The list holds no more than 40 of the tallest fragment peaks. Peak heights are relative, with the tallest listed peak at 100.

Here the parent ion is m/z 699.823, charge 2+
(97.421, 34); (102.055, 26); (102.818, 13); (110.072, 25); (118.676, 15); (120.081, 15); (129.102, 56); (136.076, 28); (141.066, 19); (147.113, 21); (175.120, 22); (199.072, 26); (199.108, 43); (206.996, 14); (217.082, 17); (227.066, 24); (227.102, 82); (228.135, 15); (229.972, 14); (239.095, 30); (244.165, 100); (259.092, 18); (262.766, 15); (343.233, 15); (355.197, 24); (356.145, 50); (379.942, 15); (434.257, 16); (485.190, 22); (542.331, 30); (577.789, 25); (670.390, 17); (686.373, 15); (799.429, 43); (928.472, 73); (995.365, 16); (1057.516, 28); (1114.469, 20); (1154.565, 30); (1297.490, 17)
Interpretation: EDPEEEQGLQPK, probability 99%
Mods: none | Theoretical neutral mass: 1397.6311 Da | Intensity explained: 65% | Bond coverage: 8 of 11 | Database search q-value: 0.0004 | Organism: Mus musculus | Stretches of unproven order: E1-D2, G8-Q10
Annotation:
mz,ion
147.113,y1+ +K
244.165,y2+ +P
542.331,y5+ +GLQ
670.390,y6+ +Q
799.429,y7+ +E
928.472,y8+ +E
1057.516,y9+ +E
1154.565,y10+ +P
577.789,y10++
129.102,y1-H2O+
355.197,y3-NH3+
227.066,b2-H2O+
102.055,a1+
217.082,a2+
199.108,int(PE-CO)
227.102,int(PE)
259.092,int(EE)
356.145,int(PEE)
485.190,int(PEEE)

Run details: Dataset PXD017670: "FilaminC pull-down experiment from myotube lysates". Organisms in this study: Homo sapiens and Mus musculus. Pull-down study testing whether FILIP1 and other myotube proteins bind differently to two filamin C (FLNc) fragments. His-tagged FLNc domains 1-3 and domains 18-21 on Ni-NTA beads were used as bait in lysates of differentiated mouse C2 myotubes, with empty beads as control; one gel band per lane was analysed. Sample conditions: strain: C2 myotubes; material: myotube lysate pull-down eluate (gel band). Peptides were generated by digestion with trypsin. The instrument was Q Exactive. Charge deconvolution was applied to those fragments whose charge was readable.